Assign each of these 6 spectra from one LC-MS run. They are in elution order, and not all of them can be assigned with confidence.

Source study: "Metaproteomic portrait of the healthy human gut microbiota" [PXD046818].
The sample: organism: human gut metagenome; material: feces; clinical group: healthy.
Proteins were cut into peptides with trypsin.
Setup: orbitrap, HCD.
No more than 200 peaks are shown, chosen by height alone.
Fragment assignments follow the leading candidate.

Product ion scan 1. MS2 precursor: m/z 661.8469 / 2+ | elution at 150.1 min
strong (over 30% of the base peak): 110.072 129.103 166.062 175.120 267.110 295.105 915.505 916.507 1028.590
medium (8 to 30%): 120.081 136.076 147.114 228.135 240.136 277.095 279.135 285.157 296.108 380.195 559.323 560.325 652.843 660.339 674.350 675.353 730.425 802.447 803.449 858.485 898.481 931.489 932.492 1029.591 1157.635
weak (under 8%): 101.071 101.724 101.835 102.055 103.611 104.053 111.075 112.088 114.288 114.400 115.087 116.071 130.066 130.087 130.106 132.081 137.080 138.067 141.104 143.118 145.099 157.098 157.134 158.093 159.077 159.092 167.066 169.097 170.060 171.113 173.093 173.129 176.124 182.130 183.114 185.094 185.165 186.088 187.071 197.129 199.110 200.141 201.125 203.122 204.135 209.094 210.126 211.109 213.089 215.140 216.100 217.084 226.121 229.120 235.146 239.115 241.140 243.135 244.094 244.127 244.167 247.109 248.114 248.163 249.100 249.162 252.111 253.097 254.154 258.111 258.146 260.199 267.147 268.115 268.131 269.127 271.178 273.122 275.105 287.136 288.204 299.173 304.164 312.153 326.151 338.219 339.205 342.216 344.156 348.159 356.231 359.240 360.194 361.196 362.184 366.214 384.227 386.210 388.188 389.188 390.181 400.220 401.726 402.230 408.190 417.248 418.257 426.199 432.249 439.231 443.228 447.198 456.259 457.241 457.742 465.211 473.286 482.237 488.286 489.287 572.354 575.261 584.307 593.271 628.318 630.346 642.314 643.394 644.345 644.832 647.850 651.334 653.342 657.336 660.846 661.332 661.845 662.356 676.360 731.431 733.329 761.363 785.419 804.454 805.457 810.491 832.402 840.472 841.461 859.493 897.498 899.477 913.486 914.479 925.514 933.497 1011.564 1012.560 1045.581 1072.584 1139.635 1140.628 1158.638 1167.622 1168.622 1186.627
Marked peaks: 175.120: y1 +R, 288.204: y2 +L, 359.240: y3 +A, 473.286: y4 +N, 572.354: y5 +V, 643.394: y6 +A, 730.425: y7 +S, 858.485: y8 +Q, 915.505: y9 +G, 1028.590: y10 +I, 1157.635: y11 +E, 166.062: b1 +(+27.99)-H, 295.105: b2 +E, 408.190: b3 +I, 465.211: b4 +G, 593.271: b5 +Q, 158.093: y1-NH3, 271.178: y2-NH3, 342.216: y3-NH3, 456.259: y4-NH3, 840.472: y8-H2O, 841.461: y8-NH3, 897.498: y9-H2O, 898.481: y9-NH3, 1011.564: y10-NH3, 277.095: b2-H2O, 390.181: b3-H2O, 447.198: b4-H2O, 575.261: b5-H2O, 733.329: b7-H2O, 832.402: b8-H2O, 138.067: a1, 267.110: a2, 380.195: a3, 652.843: p-H2O++, 661.845: p++, 143.118: internal IG-CO, 159.077: internal SA, 171.113: internal IG, 186.088: internal GQ, 215.140: internal EI-CO, 216.100: internal QS, 240.136: internal SAV-H2O, 243.135: internal EI, 258.146: internal SAV, 269.127: internal QSA-H2O, 273.122: internal GQS, 285.157: internal AVN, 287.136: internal QSA, 299.173: internal IGQ, 344.156: internal GQSA, 101.071: imm(Q), 102.055: imm(E), 110.072: imm(H), 112.088: imm(R-NH3), 111.075: imm(H) M+1, 167.066: b1 M+1, 176.124: y1 M+1, 241.140: internal SAV-H2O M+1, 268.115: a2 M+1, 296.108: b2 M+1, 653.342: p-H2O++ M+1, 731.431: y7 M+1, 859.493: y8 M+1, 899.477: y9-NH3 M+1, 916.507: y9 M+1, 1012.560: y10-NH3 M+1, 1029.591: y10 M+1, 1158.638: y11 M+1
Interpretation: (+27.99)-HEIGQSAVNALR, probability 90%
Modifications: formylation on the N-terminus
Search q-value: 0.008

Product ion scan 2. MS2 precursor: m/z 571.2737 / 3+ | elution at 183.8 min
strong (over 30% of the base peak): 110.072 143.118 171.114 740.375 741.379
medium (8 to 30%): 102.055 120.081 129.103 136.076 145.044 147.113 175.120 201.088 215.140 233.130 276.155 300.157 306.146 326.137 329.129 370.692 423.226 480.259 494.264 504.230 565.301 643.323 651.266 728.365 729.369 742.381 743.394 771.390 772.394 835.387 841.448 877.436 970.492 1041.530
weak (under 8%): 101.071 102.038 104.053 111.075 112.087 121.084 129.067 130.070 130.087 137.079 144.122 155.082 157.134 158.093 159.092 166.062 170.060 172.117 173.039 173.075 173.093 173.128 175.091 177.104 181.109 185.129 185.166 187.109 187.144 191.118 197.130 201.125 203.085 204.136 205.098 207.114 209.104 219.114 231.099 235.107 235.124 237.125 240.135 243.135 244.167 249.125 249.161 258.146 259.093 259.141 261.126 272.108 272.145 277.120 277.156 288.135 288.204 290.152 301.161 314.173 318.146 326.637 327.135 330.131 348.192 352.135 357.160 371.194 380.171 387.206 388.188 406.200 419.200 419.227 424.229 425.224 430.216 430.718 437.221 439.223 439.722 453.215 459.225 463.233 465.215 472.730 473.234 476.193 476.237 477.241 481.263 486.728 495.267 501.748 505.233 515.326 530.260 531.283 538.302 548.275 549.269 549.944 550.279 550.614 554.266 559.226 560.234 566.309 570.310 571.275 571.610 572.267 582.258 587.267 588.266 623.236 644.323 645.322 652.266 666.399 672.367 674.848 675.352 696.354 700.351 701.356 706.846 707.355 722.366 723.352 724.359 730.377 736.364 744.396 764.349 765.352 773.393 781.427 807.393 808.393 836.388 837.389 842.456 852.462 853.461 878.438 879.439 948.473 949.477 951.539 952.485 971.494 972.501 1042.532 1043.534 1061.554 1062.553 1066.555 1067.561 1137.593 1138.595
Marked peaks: 175.120: y1 +R, 480.259: y4 +GFT, 643.323: y5 +Y, 740.375: y6 +P, 370.692: y6++, 877.436: y7 +H, 439.223: y7++, 948.473: y8 +A, 1061.554: y9 +L, 531.283: y9++, 651.266: b6, 764.349: b7 +L, 835.387: b8 +A, 486.728: b9++ +H, 158.093: y1-NH3, 259.141: y2-NH3, 463.233: y4-NH3, 722.366: y6-H2O, 723.352: y6-NH3, 430.216: y7-H2O++, 807.393: a8, 571.275: p+++, 288.135: internal GFT-H2O, 306.146: internal GFT, 318.146: internal PYG, 465.215: internal PYGF, 104.053: imm(M), 110.072: imm(H), 112.087: imm(R-NH3), 120.081: imm(F), 136.076: imm(Y), 111.075: imm(H) M+1, 121.084: imm(F) M+1, 137.079: imm(Y) M+1, 371.194: y6++ M+1, 430.718: y7-H2O++ M+1, 439.722: y7++ M+1, 481.263: y4 M+1, 571.610: p+++ M+1, 644.323: y5 M+1, 645.322: y5 M+2, 652.266: b6 M+1, 724.359: y6-NH3 M+1, 741.379: y6 M+1, 742.381: y6 M+2, 765.352: b7 M+1, 808.393: a8 M+1, 836.388: b8 M+1, 837.389: b8 M+2, 878.438: y7 M+1, 879.439: y7 M+2, 949.477: y8 M+1, 1062.553: y9 M+1
Interpretation: (+27.99)-MGVGFMLAHPYGFTR, probability 75%; anything else, probability 25%

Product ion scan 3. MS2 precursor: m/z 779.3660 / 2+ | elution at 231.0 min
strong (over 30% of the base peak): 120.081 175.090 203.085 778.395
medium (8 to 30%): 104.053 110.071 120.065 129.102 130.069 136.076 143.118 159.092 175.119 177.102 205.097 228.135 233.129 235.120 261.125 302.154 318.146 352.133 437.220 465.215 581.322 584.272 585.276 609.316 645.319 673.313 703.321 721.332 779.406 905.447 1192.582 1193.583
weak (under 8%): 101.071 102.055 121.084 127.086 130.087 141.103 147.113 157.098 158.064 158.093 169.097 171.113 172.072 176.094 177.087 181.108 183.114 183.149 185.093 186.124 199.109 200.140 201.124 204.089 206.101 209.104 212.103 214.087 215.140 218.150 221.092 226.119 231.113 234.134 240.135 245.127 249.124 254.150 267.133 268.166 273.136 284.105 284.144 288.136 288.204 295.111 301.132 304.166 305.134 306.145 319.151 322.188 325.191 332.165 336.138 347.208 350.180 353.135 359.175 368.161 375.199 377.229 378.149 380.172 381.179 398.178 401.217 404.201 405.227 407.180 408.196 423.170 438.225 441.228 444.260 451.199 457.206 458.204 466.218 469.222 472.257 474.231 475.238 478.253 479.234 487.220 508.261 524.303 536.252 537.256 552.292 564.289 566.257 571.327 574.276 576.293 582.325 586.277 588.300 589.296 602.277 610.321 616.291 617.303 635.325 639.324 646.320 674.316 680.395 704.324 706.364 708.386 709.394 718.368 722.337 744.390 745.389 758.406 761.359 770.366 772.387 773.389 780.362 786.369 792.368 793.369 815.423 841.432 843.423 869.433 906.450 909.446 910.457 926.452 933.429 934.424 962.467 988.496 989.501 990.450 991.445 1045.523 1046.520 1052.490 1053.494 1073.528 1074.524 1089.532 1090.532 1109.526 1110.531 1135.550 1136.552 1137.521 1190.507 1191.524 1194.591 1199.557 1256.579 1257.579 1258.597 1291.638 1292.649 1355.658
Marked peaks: 120.065: y1 +T, 267.133: y2 +F, 487.220: y4 +YG, 584.272: y5 +P, 721.332: y6 +H, 792.368: y7 +A, 905.447: y8 +L, 1052.490: y9 +M(+15.99), 1199.557: y10 +F, 1256.579: y11 +G, 1355.658: y12 +V, 203.085: b2 +MA, 302.154: b3 +V, 359.175: b4 +G, 102.055: y1-H2O, 249.124: y2-H2O, 306.145: y3-H2O, 566.257: y5-H2O, 703.321: y6-H2O, 988.496: y9-CH4SO, 1192.582: y11-CH4SO, 284.144: b3-H2O, 910.457: b9-CH4SO, 175.090: a2, 770.366: p-H2O++, 129.102: internal VG-CO, 143.118: internal AV-CO, 157.098: internal VG, 171.113: internal AV, 177.102: internal GF-CO, 181.108: internal AH-CO, 205.097: internal GF, 209.104: internal AH, 221.092: internal YG, 228.135: internal AVG, 235.120: internal HP, 261.125: internal M(+15.99)L, 295.111: internal FM(+15.99), 304.166: internal VGF, 318.146: internal PYG, 322.188: internal LAH, 332.165: internal M(+15.99)LA, 352.133: internal GFM(+15.99), 368.161: internal YGF, 408.196: internal FM(+15.99)L, 451.199: internal VGFM(+15.99), 465.215: internal GFM(+15.99)L, 469.222: internal M(+15.99)LAH, 479.234: internal FM(+15.99)LA, 104.053: imm(M), 110.071: imm(H), 120.081: imm(F), 136.076: imm(Y), 121.084: imm(F) M+1, 176.094: a2 M+1, 204.089: b2 M+1, 206.101: internal GF M+1, 319.151: internal PYG M+1, 353.135: internal GFM(+15.99) M+1, 466.218: internal GFM(+15.99)L M+1, 585.276: y5 M+1, 586.277: y5 M+2, 704.324: y6-H2O M+1, 722.337: y6 M+1, 793.369: y7 M+1, 906.450: y8 M+1, 989.501: y9-CH4SO M+1, 1053.494: y9 M+1, 1193.583: y11-CH4SO M+1, 1194.591: y11-CH4SO M+2, 1257.579: y11 M+1
Interpretation: MAVGFM(+15.99)LAHPYGFT, probability 99%
Modifications: oxidation on M6
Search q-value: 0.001

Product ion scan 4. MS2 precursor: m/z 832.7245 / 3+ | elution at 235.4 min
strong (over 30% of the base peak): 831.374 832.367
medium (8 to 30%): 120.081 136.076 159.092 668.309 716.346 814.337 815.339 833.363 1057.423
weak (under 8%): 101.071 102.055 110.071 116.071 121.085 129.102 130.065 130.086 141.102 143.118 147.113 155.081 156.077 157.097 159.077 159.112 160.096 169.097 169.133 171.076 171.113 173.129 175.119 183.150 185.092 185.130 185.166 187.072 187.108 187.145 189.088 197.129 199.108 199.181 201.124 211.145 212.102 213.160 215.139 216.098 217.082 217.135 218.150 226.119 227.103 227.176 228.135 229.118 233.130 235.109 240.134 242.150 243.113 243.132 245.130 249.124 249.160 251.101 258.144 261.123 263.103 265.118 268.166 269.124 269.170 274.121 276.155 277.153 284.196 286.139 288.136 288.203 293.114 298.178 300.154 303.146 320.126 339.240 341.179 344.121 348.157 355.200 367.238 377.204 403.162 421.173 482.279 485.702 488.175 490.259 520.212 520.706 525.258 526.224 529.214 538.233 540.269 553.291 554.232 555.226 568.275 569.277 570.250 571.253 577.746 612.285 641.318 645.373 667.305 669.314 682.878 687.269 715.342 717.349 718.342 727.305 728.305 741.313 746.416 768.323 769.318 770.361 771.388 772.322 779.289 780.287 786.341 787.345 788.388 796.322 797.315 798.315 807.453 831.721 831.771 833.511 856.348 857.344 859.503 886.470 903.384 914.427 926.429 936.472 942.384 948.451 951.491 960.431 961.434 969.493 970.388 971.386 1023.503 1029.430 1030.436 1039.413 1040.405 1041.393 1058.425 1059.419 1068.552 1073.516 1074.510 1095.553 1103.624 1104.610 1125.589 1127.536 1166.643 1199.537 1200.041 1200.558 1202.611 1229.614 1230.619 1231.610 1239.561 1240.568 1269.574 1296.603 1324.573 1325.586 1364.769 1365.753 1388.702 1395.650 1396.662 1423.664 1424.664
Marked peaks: 147.113: y1 +K, 276.155: y2 +E, 377.204: y3 +T, 540.269: y4 +Y, 641.318: y5 +T, 788.388: y6 +F, 960.431: y8 +GS(+27.99), 1073.516: y9 +I, 1229.614: y11 +GV, 612.285: b4, 741.313: b5 +E, 856.348: b6 +D, 970.388: b7 +N, 485.702: b7++, 1057.423: b8 +S, 529.214: b8++, 577.746: b9++ +P, 1324.573: b11 +LG, 1423.664: b12 +V, 129.102: y1-H2O, 130.086: y1-NH3, 258.144: y2-H2O, 770.361: y6-H2O, 303.146: b2-NH3, 1039.413: b8-H2O, 520.212: b8-H2O++, 520.706: b8-NH3++, 1029.430: a8, 1395.650: a12, 268.166: internal PLG, 286.139: internal IGS(+27.99), 298.178: internal SPL, 320.126: internal GS(+27.99)F, 355.200: internal SPLG, 421.173: internal GS(+27.99)FT, 102.055: imm(E), 120.081: imm(F), 136.076: imm(Y), 121.085: imm(F) M+1, 269.170: internal PLG M+1, 961.434: y8 M+1, 971.386: b7 M+1, 1030.436: a8 M+1, 1058.425: b8 M+1, 1059.419: b8 M+2, 1074.510: y9 M+1, 1230.619: y11 M+1, 1325.586: b11 M+1, 1396.662: a12 M+1, 1424.664: b12 M+1
Interpretation: YRYEEDNSPLGVIGS(+27.99)FTYTEK, probability 85%; anything else, probability 15%
Modifications: formylation on S15
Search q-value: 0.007

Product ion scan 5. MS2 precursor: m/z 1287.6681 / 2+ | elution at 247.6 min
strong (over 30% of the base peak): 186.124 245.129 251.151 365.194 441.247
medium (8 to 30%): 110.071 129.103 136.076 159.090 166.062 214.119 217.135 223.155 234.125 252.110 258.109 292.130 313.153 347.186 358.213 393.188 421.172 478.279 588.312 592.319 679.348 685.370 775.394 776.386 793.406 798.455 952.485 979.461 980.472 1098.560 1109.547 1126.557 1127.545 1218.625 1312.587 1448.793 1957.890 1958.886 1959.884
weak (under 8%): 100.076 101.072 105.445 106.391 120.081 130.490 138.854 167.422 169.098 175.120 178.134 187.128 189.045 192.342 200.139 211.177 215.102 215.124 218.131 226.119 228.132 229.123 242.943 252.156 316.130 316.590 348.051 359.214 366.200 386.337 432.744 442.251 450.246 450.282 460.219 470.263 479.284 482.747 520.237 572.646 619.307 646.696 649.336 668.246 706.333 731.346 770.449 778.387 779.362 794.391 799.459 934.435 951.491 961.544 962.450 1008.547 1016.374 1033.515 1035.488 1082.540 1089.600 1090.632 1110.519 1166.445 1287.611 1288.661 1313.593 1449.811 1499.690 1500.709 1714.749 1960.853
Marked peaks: 1008.547: y8, 1448.793: y13, 251.151: b2 +LH, 365.194: b3 +N, 478.279: b4 +L, 592.319: b5 +N, 679.348: b6 +S, 793.406: b7 +N, 979.461: b8 +W, 1126.557: b9 +F, 470.263: y4-H2O, 347.186: b3-H2O, 775.394: b7-H2O, 776.386: b7-NH3, 962.450: b8-NH3, 223.155: a2, 450.282: a4, 226.119: internal PAG, 313.153: internal PAGS, 358.213: internal PFI, 421.172: internal YQE, 441.247: internal PAGSK, 649.336: internal PFIYQ, 101.072: imm(Q), 110.071: imm(H), 120.081: imm(F), 136.076: imm(Y), 159.090: imm(W), 252.156: b2 M+1, 359.214: internal PFI M+1, 366.200: b3 M+1, 442.251: internal PAGSK M+1, 479.284: b4 M+1, 980.472: b8 M+1
Interpretation: LHNLNSNWFPAGSKPFIYQEVI, probability 85%; anything else, probability 15%
Modifications: none
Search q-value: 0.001

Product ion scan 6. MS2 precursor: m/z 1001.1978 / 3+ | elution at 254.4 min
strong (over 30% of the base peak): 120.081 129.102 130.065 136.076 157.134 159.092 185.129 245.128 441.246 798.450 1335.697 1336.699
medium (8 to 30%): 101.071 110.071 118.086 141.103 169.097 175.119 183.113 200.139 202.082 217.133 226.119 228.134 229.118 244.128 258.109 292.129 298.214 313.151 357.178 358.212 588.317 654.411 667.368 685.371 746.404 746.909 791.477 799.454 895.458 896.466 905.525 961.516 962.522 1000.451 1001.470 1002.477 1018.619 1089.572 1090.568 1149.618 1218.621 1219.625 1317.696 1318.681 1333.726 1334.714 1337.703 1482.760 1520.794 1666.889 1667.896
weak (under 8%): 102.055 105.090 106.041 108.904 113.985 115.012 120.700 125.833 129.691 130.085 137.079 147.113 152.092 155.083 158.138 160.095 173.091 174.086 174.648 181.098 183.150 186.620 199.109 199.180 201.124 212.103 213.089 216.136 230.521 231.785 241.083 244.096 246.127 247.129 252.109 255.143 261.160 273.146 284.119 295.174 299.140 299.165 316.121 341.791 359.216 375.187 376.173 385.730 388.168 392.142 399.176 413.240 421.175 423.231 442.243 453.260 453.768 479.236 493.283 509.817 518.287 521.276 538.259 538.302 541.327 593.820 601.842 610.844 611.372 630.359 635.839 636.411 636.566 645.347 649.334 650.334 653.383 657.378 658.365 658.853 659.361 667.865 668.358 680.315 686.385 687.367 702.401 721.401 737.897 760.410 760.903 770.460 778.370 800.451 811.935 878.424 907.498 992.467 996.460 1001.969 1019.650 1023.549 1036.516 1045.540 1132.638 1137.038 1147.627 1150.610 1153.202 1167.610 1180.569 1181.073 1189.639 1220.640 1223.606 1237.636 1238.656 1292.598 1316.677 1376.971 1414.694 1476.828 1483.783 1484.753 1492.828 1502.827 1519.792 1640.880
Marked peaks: 118.086: y1 +V, 247.129: y2 +E, 375.187: y3 +Q, 538.259: y4 +Y, 895.458: y7 +PFI, 1023.549: y8 +K, 1167.610: y10 +GS, 1238.656: y11 +A, 1335.697: y12 +P, 668.358: y12++, 1482.760: y13 +F, 992.467: y17++, 185.129: b2 +AI, 298.214: b3 +L, 413.240: b4 +D, 541.327: b5 +K, 654.411: b6 +L, 791.477: b7 +H, 905.525: b8 +N, 453.260: b8++, 1018.619: b9 +L, 509.817: b9++, 1132.638: b10 +N, 1333.726: b12 +SN, 667.368: b12++, 1519.792: b13 +W, 760.410: b13++, 1666.889: b14 +F, 229.118: y2-H2O, 357.178: y3-H2O, 878.424: y7-NH3, 1149.618: y10-H2O, 1317.696: y12-H2O, 1318.681: y12-NH3, 636.411: b6-H2O, 601.842: b11-NH3++, 1316.677: b12-NH3, 658.365: b12-H2O++, 658.853: b12-NH3++, 1045.540: b19-NH3++, 157.134: a2, 141.103: internal PA-CO, 169.097: internal PA, 174.086: internal NS-CO, 200.139: internal NL-CO, 202.082: internal NS, 216.136: internal SK, 217.133: internal FP-CO, 226.119: internal PAG, 228.134: internal NL, 244.128: internal DK, 245.128: internal FP, 252.109: internal HN, 258.109: internal QE, 261.160: internal FI, 292.129: internal YQ, 313.151: internal PAGS, 358.212: internal PFI, 421.175: internal YQE, 441.246: internal PAGSK, 479.236: internal HNLN, 521.276: internal PFIY, 538.302: internal PAGSKP, 649.334: internal PFIYQ, 101.071: imm(Q), 102.055: imm(E), 110.071: imm(H), 120.081: imm(F), 136.076: imm(Y), 159.092: imm(W), 137.079: imm(Y) M+1, 158.138: a2 M+1, 160.095: imm(W) M+1, 359.216: internal PFI M+1, 667.865: b12++ M+1, 896.466: y7 M+1, 1336.699: y12 M+1, 1337.703: y12 M+2, 1520.794: b13 M+1, 1667.896: b14 M+1
Interpretation: AILDKLHNLNSNWFPAGSKPFIYQEV, probability 99%
Modifications: none
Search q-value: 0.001